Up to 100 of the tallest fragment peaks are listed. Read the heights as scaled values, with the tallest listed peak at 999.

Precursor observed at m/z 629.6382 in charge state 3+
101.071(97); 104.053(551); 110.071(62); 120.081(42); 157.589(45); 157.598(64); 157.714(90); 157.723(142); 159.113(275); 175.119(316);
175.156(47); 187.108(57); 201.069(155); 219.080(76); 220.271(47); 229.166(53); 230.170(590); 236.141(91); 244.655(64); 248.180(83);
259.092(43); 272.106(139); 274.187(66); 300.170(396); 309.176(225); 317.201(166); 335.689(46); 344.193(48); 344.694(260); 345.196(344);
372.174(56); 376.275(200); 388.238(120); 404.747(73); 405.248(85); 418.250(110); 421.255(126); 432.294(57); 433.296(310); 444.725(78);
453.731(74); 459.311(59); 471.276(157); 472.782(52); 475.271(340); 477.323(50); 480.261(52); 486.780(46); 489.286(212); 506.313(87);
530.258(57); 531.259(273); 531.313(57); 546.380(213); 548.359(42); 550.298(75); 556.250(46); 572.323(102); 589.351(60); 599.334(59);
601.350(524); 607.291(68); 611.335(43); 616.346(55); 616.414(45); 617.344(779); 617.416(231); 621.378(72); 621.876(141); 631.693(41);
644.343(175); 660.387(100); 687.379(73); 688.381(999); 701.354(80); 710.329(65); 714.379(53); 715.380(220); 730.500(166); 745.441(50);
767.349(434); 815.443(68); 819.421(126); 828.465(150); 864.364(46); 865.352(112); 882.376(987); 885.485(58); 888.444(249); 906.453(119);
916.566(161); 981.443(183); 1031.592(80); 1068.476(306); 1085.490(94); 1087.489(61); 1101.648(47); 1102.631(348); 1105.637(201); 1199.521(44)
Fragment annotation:
imm(Q)	101.071
imm(M)	104.053
imm(F)	120.081
y1	175.119
whole tag	230.170
y2	274.187
b1	317.201
b2	388.238
y3	421.255
b3-H2O	471.276
b3	489.286
y4	550.298
a4	589.351
b4-H2O	599.334
b4	617.344
a5	660.387
b5	688.381
y5	710.329
y6	767.349
b6	819.421
y7-H2O	864.364
y7-NH3	865.352
y7	882.376
b7-H2O	888.444
b7	906.453
y8	981.443
y9	1068.476
y10	1199.521
Putative peptide: (+229.16)-SATQAMSVN(+0.98)GC(+57.02)EFVR
Probability: 0.99
Alternatives: none in contention
Mods: a TMT 6/10/11-plex tag on the N-terminus, deamidation on N9 and carbamidomethylation on C11
Formula: C75[13C]4H128N21[15N]O27S2
Matched intensity: 45%
Cleavages seen: 14 of 14
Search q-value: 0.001
Measured neutral mass: 1885.893 Da

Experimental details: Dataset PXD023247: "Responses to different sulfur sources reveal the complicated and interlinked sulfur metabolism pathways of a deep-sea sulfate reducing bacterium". The sample under study is from Oceanidesulfovibrio marinus. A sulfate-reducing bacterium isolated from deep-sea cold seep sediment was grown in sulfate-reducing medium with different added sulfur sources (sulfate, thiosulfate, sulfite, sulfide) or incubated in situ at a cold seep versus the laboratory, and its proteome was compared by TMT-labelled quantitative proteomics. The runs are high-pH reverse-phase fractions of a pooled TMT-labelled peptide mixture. Sample details: run type: fraction series; strain: CS1; material: cells. Protease used: trypsin. Acquisition details: instrument Q Exactive Plus, fragmentation HCD.